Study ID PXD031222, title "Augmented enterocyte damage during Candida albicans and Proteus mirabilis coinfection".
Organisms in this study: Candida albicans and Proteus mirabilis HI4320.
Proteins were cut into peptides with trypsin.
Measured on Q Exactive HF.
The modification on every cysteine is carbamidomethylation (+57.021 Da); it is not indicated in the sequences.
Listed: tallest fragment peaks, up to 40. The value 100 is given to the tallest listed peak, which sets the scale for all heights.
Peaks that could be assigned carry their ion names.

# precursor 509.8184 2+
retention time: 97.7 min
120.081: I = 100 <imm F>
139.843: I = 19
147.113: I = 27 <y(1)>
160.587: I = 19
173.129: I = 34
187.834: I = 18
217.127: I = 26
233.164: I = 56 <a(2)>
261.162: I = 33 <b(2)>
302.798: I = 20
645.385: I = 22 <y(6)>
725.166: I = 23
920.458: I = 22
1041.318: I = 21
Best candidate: IFINAISLK [90%]
Molecular formula: C49H83N11O12 | Theoretical neutral mass: 1017.6223 Da | Mass error: -0.0 ppm | Backbone bonds with an ion: 3 of 8 | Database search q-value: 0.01 | Observed mass: 1017.622 Da | Residues whose order the peaks leave open: I1-F2, N4-L8